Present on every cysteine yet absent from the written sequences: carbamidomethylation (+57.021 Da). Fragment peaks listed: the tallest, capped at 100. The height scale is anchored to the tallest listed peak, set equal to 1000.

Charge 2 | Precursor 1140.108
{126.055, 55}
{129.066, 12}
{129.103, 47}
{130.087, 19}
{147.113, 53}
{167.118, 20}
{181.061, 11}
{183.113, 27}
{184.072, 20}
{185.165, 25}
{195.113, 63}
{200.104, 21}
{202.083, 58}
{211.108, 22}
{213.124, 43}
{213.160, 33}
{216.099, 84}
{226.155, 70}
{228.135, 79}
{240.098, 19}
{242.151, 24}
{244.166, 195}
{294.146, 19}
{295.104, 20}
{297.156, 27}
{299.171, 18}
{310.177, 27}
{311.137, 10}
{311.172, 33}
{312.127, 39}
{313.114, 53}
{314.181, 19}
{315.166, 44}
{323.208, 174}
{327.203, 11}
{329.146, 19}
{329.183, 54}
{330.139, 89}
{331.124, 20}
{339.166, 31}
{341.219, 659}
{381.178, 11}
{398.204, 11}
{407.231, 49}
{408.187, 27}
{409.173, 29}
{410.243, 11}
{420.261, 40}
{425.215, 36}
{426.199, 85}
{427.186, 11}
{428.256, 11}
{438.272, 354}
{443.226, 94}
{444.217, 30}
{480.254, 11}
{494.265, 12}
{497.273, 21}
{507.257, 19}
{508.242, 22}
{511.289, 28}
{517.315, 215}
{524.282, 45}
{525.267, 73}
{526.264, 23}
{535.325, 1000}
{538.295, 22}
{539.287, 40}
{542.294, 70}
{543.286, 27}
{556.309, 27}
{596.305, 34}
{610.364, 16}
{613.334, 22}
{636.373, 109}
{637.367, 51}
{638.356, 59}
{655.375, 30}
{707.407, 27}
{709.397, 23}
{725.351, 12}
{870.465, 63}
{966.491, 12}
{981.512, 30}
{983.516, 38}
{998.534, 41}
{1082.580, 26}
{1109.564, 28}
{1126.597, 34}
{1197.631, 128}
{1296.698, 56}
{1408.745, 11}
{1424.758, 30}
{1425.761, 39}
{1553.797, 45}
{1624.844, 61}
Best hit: INSQLVAQ[+0.9840]QVAQQYATPPPPK - likely or INSQLVAQQ[+0.9840]VAQQYATPPPPK - long shot
Too few site-determining ions to place the modification firmly.
Peak assignments (top candidate):
  129.103 y1-H2O
  130.087 y1-NH3
  147.113 y1
  167.118 int PP-CO
  184.072 int NS-H2O
  185.165 int LV-CO
  195.113 int PP
  200.104 int AQ
  202.083 int NS
  211.108 b2-NH3
  213.160 int LV
  216.099 int SQ
  226.155 y2-H2O
  228.135 b2
  242.151 int QL
  244.166 y2
  297.156 b3-H2O
  299.171 int QVA
  311.172 int SQL-H2O
  315.166 b3
  323.208 y3-H2O
  329.146 int AQ[+0.9840]Q
  329.183 int SQL
  330.139 int NSQ
  341.219 y3
  420.261 y4-H2O
  425.215 b4-H2O
  426.199 b4-NH3
  438.272 y4
  443.226 b4
  535.325 y5
  538.295 b5-H2O
  539.287 b5-NH3
  556.309 b5
  636.373 y6
  637.367 b6-H2O
  638.356 b6-NH3
  655.375 b6
  707.407 y7
  870.465 y8
  966.491 b9-NH3
  981.512 y9-NH3
  983.516 b9
  998.534 y9
  1082.580 b10
  1109.564 y10-NH3
  1126.597 y10
  1197.631 y11
  1296.698 y12
  1424.758 y13
  1425.761 y13 M+1
  1553.797 y14
  1624.844 y15

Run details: The sample was taken from Homo sapiens. Digestion: trypsin. These are HCD spectra.